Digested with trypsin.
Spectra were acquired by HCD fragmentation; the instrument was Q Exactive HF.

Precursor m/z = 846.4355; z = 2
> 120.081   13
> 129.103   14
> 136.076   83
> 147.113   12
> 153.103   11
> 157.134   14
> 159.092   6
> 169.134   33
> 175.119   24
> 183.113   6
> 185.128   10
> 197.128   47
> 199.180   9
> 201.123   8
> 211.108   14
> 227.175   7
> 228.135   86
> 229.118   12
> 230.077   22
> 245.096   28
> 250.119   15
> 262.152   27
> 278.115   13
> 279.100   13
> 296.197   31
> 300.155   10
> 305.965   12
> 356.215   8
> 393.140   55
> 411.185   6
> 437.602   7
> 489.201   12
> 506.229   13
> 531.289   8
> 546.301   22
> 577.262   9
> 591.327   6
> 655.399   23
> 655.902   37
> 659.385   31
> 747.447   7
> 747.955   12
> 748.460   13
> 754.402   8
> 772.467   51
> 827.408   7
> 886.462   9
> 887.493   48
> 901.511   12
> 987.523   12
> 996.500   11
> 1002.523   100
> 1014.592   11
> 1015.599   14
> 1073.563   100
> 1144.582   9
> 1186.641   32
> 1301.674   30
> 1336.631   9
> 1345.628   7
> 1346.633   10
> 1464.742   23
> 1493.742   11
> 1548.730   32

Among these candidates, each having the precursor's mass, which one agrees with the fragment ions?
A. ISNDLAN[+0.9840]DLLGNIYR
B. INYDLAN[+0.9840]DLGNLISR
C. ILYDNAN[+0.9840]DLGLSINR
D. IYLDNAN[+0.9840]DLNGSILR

It's B: INYDLAN[+0.9840]DLGNLISR. b and y ions matched in the spectrum: 2 for A, 12 for B, 7 for C and 6 for D.

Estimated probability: 99%
Assignments: 136.076 is Imm-Y; 157.134 is internal LA-CO; 175.119 is y1; 183.113 is internal IS-H2O; 185.128 is internal LA; 199.180 is internal LI-CO; 201.123 is internal IS; 211.108 is b2-NH3; 227.175 is internal LI; 228.135 is b2; 229.118 is internal DL; 250.119 is internal NY-CO; 262.152 is y2; 278.115 is internal NY; 279.100 is internal YD; 300.155 is internal DLA; 393.140 is internal NYD; 489.201 is b4-NH3; 506.229 is b4; 659.385 is y6; 772.467 is y7; 887.493 is y8; 1002.523 is y9; 1073.563 is y10; 1186.641 is y11; 1301.674 is y12; 1464.742 is y13